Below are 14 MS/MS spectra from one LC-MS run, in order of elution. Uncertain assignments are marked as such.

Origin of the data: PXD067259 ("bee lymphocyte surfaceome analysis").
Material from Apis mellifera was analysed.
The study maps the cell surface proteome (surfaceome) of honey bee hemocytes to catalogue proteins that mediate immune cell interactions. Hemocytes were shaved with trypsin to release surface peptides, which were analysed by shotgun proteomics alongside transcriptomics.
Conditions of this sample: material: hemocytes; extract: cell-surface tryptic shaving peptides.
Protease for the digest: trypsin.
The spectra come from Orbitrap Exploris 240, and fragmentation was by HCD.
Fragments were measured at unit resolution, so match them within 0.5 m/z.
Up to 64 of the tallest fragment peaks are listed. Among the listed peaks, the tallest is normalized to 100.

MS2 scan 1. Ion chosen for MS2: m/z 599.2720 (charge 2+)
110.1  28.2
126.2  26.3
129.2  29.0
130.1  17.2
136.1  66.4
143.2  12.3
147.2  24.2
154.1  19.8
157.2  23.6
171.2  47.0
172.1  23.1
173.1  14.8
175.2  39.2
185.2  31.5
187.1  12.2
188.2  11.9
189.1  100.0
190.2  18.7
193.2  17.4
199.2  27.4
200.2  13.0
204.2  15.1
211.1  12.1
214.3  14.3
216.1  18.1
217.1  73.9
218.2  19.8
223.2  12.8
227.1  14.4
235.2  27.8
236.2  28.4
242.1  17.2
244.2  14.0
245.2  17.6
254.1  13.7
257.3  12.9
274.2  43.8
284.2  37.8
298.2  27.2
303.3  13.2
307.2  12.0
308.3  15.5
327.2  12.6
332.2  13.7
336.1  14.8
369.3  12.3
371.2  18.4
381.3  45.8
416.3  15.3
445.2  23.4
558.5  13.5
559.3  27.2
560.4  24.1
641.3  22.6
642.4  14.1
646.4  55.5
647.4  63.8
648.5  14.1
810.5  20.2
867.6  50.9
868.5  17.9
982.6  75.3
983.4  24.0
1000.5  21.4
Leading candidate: SEDGYSGVEVR, very high
Mass error: -1.3 ppm
Order not fixed by the main ion series: S1-E2, G4-Y5, G7-E9
Interpreted peaks: 136.1 -> imm. Y, 157.2 -> y1-H2O, 175.2 -> y1, 189.1 -> a2, 199.2 -> b2-H2O, 217.1 -> b2, 274.2 -> y2, 332.2 -> b3, 371.2 -> b4-H2O, 559.3 -> y5, 646.4 -> y6

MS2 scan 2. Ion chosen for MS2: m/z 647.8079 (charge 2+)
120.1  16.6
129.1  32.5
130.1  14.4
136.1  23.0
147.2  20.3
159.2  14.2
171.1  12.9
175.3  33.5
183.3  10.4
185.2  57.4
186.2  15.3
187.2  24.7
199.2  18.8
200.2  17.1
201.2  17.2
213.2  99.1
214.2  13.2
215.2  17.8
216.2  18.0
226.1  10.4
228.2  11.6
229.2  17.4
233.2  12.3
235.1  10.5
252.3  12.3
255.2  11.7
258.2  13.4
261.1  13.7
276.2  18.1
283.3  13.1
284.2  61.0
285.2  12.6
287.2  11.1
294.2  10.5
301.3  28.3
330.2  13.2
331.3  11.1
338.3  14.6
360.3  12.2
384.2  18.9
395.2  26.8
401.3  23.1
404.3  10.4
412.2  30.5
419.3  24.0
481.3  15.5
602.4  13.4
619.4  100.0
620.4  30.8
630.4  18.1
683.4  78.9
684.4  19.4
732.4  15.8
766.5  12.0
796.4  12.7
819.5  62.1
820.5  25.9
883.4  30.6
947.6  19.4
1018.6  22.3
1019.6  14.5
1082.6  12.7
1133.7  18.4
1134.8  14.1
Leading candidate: PDAQSLPTM(ox)YR, very high
Mass error: -0.8 ppm
Order not fixed by the main ion series: P1-D2, P7-M9
Interpreted peaks: 136.1 -> imm. Y, 175.3 -> y1, 185.2 -> a2, 213.2 -> b2, 284.2 -> b3, 338.3 -> y2, 384.2 -> a4, 395.2 -> b4-NH3, 412.2 -> b4, 481.3 -> b5-H2O, 683.4 -> y5, 684.4 -> y5 iso1, 796.4 -> y6, 883.4 -> y7, 1082.6 -> y9

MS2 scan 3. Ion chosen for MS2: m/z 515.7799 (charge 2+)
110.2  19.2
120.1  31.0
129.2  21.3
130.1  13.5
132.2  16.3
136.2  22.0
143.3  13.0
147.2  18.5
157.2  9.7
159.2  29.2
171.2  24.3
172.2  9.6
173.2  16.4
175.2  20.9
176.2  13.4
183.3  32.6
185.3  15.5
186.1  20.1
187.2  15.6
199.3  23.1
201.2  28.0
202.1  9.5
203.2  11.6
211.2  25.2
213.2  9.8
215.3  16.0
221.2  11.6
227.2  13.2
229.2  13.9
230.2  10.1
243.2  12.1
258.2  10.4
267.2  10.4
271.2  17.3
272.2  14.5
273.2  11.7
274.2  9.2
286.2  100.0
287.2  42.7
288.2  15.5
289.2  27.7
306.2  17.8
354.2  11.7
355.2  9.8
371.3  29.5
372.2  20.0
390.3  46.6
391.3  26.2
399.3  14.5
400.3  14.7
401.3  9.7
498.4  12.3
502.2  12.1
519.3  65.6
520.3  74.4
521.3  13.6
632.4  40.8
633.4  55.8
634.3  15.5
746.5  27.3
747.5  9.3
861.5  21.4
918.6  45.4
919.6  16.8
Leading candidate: LGDLIEGTGR, very high
Mass error: -0.2 ppm
Order not fixed by the main ion series: L1-G2, G7-G9
Interpreted peaks: 157.2 -> y1-H2O, 171.2 -> b2, 175.2 -> y1, 258.2 -> a3, 286.2 -> b3, 371.3 -> a4, 390.3 -> y4, 399.3 -> b4, 502.2 -> y5-NH3, 519.3 -> y5, 632.4 -> y6

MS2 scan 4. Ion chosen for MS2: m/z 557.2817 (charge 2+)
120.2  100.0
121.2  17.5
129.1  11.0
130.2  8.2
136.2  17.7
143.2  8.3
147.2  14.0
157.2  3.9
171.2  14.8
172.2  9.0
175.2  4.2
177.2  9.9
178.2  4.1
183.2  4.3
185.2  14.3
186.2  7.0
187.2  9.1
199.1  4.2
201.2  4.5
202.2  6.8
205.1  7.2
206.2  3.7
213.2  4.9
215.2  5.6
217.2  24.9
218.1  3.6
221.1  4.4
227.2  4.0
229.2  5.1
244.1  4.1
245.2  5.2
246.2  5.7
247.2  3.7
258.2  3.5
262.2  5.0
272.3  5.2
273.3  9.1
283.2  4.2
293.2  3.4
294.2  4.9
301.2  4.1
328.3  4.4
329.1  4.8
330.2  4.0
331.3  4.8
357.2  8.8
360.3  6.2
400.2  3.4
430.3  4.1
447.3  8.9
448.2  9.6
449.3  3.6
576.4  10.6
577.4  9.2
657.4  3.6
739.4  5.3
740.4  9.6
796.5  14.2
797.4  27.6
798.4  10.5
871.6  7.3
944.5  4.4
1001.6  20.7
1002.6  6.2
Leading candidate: LGFGYESNVK, very high
Mass error: -1.2 ppm
Order not fixed by the main ion series: L1-G2
Interpreted peaks: 120.2 -> imm. F, 129.1 -> y1-H2O, 136.2 -> imm. Y, 143.2 -> a2, 147.2 -> y1, 171.2 -> b2, 229.2 -> y2-NH3, 246.2 -> y2, 357.2 -> b4-H2O, 360.3 -> y3, 430.3 -> y4-NH3, 447.3 -> y4, 576.4 -> y5, 739.4 -> y6, 796.5 -> y7

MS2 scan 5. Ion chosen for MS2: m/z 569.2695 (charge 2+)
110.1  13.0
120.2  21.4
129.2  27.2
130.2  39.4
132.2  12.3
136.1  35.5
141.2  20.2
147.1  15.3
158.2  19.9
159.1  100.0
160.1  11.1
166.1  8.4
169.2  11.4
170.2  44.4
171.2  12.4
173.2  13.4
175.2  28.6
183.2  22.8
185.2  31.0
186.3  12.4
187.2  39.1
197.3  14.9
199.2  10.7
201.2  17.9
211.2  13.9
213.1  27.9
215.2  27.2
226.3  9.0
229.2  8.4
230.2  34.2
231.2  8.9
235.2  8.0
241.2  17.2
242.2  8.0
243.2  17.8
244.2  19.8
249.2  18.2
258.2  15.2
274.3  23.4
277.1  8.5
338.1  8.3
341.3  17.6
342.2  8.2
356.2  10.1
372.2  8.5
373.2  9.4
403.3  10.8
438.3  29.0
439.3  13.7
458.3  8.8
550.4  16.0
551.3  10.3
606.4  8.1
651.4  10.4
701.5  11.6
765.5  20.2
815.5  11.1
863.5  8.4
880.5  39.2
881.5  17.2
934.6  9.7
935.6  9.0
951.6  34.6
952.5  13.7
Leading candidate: WADNTFEVR, very high
Mass error: -0.5 ppm
Order not fixed by the main ion series: none
Interpreted peaks: 120.2 -> imm. F, 158.2 -> y1-NH3, 175.2 -> y1, 230.2 -> a2, 258.2 -> b2, 274.3 -> y2, 373.2 -> b3, 403.3 -> y3, 550.4 -> y4, 651.4 -> y5, 765.5 -> y6, 863.5 -> y7-NH3, 880.5 -> y7, 881.5 -> y7 iso1, 951.6 -> y8, 952.5 -> y8 iso1

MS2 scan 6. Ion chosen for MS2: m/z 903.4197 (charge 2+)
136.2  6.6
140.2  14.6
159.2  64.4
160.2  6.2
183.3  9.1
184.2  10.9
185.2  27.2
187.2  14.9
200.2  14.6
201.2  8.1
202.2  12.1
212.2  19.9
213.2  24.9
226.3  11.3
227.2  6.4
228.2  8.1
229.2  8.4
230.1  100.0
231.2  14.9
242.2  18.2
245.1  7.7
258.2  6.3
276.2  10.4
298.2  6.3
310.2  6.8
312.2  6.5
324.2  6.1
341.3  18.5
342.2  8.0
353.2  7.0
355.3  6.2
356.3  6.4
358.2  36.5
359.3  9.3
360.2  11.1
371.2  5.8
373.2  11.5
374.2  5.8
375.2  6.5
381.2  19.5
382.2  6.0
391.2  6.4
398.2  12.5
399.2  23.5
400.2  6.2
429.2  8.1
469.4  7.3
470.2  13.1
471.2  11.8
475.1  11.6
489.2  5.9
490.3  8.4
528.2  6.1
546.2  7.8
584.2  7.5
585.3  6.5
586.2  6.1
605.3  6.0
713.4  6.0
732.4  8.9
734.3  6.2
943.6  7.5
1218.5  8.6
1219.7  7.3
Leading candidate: QTWADEDDFQVLKPN, low
Interpreted peaks: 159.2 -> imm. W, 202.2 -> a2, 212.2 -> b2-H2O or y2-H2O, 213.2 -> b2-NH3 or y2-NH3, 230.1 -> y2 or b2, 341.3 -> y3-NH3, 358.2 -> y3, 359.3 -> y3 iso1, 398.2 -> b3-H2O, 399.2 -> b3-NH3, 400.2 -> b3-NH3 iso1, 469.4 -> b4-H2O, 470.2 -> b4-NH3, 584.2 -> b5-H2O, 713.4 -> b6-H2O, 1218.5 -> b10-H2O, 1219.7 -> b10-H2O iso1

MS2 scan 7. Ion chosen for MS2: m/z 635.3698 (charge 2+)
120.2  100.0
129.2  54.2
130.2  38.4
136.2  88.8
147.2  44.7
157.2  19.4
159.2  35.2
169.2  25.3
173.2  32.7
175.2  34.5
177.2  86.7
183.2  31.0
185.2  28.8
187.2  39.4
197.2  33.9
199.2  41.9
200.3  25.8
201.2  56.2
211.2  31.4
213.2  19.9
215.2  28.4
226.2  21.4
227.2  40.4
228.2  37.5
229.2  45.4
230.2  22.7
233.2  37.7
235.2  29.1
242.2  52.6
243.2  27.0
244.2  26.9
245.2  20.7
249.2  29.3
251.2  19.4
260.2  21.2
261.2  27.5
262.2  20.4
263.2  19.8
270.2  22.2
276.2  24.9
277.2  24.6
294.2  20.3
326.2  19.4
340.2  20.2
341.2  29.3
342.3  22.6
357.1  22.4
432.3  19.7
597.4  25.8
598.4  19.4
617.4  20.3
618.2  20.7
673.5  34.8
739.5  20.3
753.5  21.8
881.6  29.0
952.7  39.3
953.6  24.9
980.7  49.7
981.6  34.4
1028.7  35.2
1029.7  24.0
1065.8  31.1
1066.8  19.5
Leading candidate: GALFQRPPLISA, very high
Mass error: +0.7 ppm
Order not fixed by the main ion series: G1-A2, P7-L9, S11-A12
Interpreted peaks: 120.2 -> imm. F, 129.2 -> b2, 177.2 -> y2, 242.2 -> b3, 597.4 -> y6, 673.5 -> b6, 753.5 -> y7, 881.6 -> y8, 980.7 -> b9, 981.6 -> b9 iso1, 1028.7 -> y9, 1029.7 -> y9 iso1

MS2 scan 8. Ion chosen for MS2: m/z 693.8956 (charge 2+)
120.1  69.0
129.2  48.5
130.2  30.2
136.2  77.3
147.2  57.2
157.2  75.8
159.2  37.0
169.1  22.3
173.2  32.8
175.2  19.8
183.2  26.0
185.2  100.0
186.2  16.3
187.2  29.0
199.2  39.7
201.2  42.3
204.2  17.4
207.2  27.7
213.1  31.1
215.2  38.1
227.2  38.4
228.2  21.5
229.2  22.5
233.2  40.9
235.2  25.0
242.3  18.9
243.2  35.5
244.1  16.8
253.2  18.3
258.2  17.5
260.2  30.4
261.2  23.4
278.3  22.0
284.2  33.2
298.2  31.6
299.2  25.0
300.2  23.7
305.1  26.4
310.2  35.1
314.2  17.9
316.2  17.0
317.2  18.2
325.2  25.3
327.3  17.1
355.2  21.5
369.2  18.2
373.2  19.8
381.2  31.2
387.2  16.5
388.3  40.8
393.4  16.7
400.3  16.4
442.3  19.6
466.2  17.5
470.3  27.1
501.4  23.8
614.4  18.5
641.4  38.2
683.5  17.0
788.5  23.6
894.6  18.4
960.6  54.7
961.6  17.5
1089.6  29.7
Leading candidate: ALLEGSSDLIGALK, very high
Mass error: +0.0 ppm
Order not fixed by the main ion series: A1-L2, G5-D8, G11-A12
Interpreted peaks: 129.2 -> y1-H2O, 147.2 -> y1, 157.2 -> a2, 185.2 -> b2, 242.3 -> y2-H2O, 260.2 -> y2, 298.2 -> b3, 314.2 -> y3-NH3, 388.3 -> y4, 466.2 -> b5-H2O, 501.4 -> y5, 614.4 -> y6, 960.6 -> y10, 961.6 -> y10 iso1, 1089.6 -> y11

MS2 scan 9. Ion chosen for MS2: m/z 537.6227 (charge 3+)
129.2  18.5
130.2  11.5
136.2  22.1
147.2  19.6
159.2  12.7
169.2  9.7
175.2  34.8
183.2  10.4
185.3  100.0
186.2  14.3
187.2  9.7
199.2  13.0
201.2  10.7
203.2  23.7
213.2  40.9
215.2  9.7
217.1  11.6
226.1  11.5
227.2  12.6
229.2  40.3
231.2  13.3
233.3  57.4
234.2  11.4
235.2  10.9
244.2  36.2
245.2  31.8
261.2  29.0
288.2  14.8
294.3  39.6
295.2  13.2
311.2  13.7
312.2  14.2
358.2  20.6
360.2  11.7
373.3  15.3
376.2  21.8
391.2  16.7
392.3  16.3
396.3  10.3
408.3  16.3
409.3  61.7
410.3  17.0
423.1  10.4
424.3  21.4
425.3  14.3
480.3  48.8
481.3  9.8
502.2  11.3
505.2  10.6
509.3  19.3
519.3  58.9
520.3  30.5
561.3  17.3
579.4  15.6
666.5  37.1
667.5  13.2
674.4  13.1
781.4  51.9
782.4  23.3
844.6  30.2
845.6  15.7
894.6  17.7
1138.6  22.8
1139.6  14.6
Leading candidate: VIFLDEIDSVAPHR, very high
Mass error: -0.1 ppm
Order not fixed by the main ion series: V1-I2, D5-E6
Interpreted peaks: 175.2 -> y1, 185.3 -> a2, 213.2 -> b2, 294.3 -> y2-H2O, 312.2 -> y2, 360.2 -> b3, 391.2 -> y7++ or y3-H2O, 409.3 -> y3, 410.3 -> y3 iso1, 480.3 -> y4, 481.3 -> y4 iso1, 579.4 -> y5, 666.5 -> y6, 667.5 -> y6 iso1, 781.4 -> y7, 782.4 -> y7 iso1, 894.6 -> y8, 1138.6 -> y10, 1139.6 -> y10 iso1

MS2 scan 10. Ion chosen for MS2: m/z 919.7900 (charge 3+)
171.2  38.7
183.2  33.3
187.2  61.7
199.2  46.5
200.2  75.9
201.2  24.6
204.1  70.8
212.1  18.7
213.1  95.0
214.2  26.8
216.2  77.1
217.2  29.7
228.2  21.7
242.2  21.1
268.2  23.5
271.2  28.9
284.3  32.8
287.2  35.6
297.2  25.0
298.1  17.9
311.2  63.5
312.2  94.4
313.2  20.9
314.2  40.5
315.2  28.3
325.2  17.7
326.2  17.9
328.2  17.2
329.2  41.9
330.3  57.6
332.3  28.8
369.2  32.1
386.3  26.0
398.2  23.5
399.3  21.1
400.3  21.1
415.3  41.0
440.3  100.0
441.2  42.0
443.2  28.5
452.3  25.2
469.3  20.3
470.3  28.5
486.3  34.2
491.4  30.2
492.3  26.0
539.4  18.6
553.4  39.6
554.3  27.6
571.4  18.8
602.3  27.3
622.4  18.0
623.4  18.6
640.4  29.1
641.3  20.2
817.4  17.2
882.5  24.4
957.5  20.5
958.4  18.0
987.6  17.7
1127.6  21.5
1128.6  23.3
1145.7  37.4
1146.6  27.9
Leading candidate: VAPTSTTNSQGTPDVQLSELISQAQAN, high
Mass error: +0.6 ppm
Order not fixed by the main ion series: V1-A2, S5-Q10, G11-T12, P13-E19, L20-A24, A26-N27
Interpreted peaks: 171.2 -> b2, 204.1 -> y2, 268.2 -> b3, 314.2 -> y3-H2O, 332.3 -> y3, 369.2 -> b4, 386.3 -> y4-NH3, 539.4 -> b6-H2O, 640.4 -> b7-H2O, 957.5 -> b19++, 987.6 -> b10, 1127.6 -> b12-H2O, 1128.6 -> b12-NH3, 1145.7 -> b12, 1146.6 -> b12 iso1

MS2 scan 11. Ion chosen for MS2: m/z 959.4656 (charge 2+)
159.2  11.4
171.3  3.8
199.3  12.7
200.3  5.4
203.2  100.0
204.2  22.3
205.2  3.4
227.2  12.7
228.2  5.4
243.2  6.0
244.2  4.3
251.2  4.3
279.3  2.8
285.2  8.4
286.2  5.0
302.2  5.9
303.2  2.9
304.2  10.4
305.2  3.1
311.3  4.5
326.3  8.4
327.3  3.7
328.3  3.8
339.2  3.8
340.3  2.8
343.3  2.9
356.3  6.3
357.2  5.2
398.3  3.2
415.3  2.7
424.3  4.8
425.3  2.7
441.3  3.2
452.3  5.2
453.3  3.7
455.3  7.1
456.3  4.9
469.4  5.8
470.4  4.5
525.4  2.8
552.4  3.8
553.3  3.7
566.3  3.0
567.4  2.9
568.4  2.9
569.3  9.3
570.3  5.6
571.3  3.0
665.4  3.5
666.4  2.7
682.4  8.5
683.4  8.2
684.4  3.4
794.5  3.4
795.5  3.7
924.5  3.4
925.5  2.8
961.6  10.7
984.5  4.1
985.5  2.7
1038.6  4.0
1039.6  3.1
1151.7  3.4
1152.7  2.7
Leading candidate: LLGNAPEVENIWDYTPS, high
Mass error: +0.5 ppm
Order not fixed by the main ion series: G3-N4, E7-V8, E9-Y14, P16-S17
Interpreted peaks: 159.2 -> imm. W, 199.3 -> a2, 203.2 -> y2, 227.2 -> b2, 304.2 -> y3, 398.3 -> b4, 441.3 -> a5, 452.3 -> b5-NH3, 469.4 -> b5, 566.3 -> b6, 794.5 -> b8

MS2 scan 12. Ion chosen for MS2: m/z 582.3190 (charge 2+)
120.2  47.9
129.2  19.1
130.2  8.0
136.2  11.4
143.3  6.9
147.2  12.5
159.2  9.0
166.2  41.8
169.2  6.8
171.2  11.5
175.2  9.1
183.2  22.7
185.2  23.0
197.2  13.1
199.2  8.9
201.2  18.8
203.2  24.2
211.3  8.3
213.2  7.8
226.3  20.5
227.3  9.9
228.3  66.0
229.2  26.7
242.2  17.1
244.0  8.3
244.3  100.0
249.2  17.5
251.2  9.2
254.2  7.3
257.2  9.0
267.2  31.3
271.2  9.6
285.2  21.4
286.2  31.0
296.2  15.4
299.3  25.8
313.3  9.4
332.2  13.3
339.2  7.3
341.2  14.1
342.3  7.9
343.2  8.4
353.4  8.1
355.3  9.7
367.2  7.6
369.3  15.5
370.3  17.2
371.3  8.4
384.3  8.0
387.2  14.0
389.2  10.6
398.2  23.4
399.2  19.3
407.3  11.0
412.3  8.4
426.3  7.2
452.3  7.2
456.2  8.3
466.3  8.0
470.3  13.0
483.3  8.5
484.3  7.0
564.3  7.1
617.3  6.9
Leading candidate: GAVIGIDLGTTF, very high
Mass error: +0.0 ppm
Order not fixed by the main ion series: G1-A2, I6-T10
Interpreted peaks: 120.2 -> imm. F, 129.2 -> b2, 166.2 -> y1, 228.3 -> b3, 249.2 -> y2-H2O, 267.2 -> y2, 313.3 -> a4, 341.2 -> b4, 370.3 -> a5, 398.2 -> b5, 407.3 -> y4-H2O

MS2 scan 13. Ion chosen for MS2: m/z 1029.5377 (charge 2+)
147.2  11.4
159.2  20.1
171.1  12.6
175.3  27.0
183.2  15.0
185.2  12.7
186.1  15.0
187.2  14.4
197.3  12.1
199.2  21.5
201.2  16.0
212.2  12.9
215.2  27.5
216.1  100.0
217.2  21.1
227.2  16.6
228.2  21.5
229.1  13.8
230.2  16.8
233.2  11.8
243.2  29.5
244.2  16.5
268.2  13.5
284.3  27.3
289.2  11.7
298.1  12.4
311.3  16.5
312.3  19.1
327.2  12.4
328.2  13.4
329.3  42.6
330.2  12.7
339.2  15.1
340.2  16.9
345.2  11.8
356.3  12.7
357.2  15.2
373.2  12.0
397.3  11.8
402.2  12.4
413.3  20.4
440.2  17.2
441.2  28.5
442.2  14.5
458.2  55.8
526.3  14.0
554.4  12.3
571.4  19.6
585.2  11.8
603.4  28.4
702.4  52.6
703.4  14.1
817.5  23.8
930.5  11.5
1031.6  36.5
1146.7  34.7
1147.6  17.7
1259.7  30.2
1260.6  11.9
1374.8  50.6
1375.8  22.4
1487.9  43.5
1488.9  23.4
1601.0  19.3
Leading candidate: TNIEIIDLDTIDVSNLNR, very high
Mass error: -1.6 ppm
Order not fixed by the main ion series: T1-N2, S14-N15
Interpreted peaks: 175.3 -> y1, 199.2 -> b2-NH3, 216.1 -> b2, 289.2 -> y2, 311.3 -> b3-H2O, 312.3 -> b3-NH3, 329.3 -> b3, 402.2 -> y3, 441.2 -> b4-NH3, 458.2 -> b4, 554.4 -> b5-NH3, 571.4 -> b5, 603.4 -> y5, 702.4 -> y6, 703.4 -> y6 iso1, 817.5 -> y7, 930.5 -> y8, 1031.6 -> y9, 1146.7 -> y10, 1147.6 -> y10 iso1, 1259.7 -> y11, 1260.6 -> y11 iso1, 1374.8 -> y12, 1375.8 -> y12 iso1, 1487.9 -> y13, 1488.9 -> y13 iso1, 1601.0 -> y14

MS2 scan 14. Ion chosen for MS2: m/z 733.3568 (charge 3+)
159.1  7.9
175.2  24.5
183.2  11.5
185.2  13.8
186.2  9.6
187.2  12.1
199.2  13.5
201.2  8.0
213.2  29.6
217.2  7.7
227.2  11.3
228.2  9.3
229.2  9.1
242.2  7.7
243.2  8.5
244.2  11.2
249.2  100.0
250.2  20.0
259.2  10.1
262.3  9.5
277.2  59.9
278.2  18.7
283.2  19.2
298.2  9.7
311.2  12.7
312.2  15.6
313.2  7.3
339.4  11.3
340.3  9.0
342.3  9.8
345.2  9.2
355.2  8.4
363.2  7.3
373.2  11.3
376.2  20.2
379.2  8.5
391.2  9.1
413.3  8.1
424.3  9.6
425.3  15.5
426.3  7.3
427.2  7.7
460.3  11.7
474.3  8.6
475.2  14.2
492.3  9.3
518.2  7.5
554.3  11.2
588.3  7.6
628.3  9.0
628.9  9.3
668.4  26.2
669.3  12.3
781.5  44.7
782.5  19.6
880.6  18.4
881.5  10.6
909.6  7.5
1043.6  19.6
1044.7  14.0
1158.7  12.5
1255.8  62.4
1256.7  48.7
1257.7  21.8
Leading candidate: IYFEEGGFPDYVLNEIHR, very high
Mass error: +0.3 ppm
Order not fixed by the main ion series: I1-Y2, E4-F8
Interpreted peaks: 175.2 -> y1, 249.2 -> a2, 259.2 -> b2-H2O, 277.2 -> b2, 312.2 -> y2, 391.2 -> y6++, 424.3 -> b3, 425.3 -> y3, 554.3 -> y4, 628.3 -> y10++, 668.4 -> y5, 669.3 -> y5 iso1, 781.5 -> y6, 782.5 -> y6 iso1, 880.6 -> y7, 881.5 -> y7 iso1, 1043.6 -> y8, 1044.7 -> y8 iso1, 1158.7 -> y9, 1255.8 -> y10, 1256.7 -> y10 iso1